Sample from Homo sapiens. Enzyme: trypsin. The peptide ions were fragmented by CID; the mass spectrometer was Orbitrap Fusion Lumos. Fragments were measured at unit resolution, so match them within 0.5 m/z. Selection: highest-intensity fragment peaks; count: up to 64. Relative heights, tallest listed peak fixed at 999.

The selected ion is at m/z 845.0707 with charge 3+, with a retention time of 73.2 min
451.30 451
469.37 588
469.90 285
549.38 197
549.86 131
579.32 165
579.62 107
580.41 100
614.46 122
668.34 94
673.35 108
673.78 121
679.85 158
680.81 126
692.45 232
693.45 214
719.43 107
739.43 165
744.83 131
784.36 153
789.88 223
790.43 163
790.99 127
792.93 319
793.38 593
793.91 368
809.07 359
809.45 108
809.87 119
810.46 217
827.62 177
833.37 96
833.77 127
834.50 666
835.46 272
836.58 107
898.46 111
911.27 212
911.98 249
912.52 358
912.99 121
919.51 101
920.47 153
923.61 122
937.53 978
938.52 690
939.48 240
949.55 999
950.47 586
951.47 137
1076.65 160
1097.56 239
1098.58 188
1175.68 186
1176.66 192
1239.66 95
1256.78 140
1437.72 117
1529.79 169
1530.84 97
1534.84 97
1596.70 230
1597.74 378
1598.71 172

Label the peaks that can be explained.
451.30: y1 +K(tmtpro) | 739.43: y3 +C(cam)Q | 937.53: y5 +PT | 469.37: y5^2 | 1097.56: y6 +C(cam) | 679.85: y8^2 +C(cam)T | 744.83: y9^2 +E | 792.93: y10^2 +P | 834.50: b5 | 949.55: b6 +D | 1175.68: b8 +PE | 668.34: b9^2 +C(cam) | 1596.70: b11 +TC(cam) | 919.51: y5-H2O | 920.47: y5-NH3 | 789.88: b11-H2O^2 | 549.38: y6^2 or b2-H2O | 579.32: y2 or b8-H2O^2 | 835.46: b5 M+1 | 938.52: y5 M+1 | 950.47: b6 M+1 | 1098.58: y6 M+1

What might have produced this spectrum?
(tmtpro)-DFGPIDPEC(cam)TC(cam)PTC(cam)QK(tmtpro)
Conf.: confident
Runners-up: n/a

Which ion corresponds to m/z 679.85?
That's y8^2 at m/z 679.85, in other words the last 8 residues (CTCPTCQK), charge 2+.

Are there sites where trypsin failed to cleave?
Count: 0.

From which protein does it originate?
Queuine tRNA-ribosyltransferase catalytic subunit 1 (QTRT1, Q9BXR0), residues 309 to 324.